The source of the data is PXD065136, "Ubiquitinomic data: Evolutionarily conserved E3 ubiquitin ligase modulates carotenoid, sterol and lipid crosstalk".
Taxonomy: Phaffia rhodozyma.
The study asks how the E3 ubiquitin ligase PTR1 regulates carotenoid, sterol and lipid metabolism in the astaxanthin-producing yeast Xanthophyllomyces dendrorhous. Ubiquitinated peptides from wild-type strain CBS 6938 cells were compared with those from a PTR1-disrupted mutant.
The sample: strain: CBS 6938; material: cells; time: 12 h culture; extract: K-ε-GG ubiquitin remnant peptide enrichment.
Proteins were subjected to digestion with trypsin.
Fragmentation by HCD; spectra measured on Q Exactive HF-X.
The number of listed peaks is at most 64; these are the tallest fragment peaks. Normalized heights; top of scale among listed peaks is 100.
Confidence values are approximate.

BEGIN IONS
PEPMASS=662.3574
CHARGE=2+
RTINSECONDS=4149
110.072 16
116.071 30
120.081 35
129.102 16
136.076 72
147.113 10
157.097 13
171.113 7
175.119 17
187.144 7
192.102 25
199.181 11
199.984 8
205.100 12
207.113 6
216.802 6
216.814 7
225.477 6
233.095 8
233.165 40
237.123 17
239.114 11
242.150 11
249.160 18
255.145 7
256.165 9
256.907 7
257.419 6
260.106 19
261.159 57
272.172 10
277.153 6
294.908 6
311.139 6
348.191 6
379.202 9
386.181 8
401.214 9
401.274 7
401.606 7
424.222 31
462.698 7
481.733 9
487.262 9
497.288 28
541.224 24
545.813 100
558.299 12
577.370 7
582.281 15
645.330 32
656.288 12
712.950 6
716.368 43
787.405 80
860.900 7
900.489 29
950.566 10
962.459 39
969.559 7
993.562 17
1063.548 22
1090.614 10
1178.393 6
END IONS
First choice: LFYIAASATNPR
Match confidence: 99%
Competing matches: -
Formula: C61H94N16O17
Calculated monoisotopic mass: 1322.6983 Da
Cleavages seen: 9 of 11
Source protein: WD40 repeat protein (A0A0F7SRQ3)
Protein positions: 535-546
Organism: Phaffia rhodozyma
Observed mass: 1322.700 Da
Residues the ladder does not order: L1-F2, T9-N10
Marked peaks: 787.405: y8+; 136.076: imm. Y; 261.159: b2+; 716.368: y7+; 233.165: a2+; 120.081: imm. F; 645.330: y6+; 424.222: b3+; 900.489: y9+; 1063.548: y10+; 249.160: int(YI-CO); 175.119: y1+; 558.299: y5+; 272.172: y2+; 487.262: y4+; 256.165: int(IAA); 255.145: y2-NH3+; 277.153: int(YI); 348.191: int(YIA); 311.139: int(FY)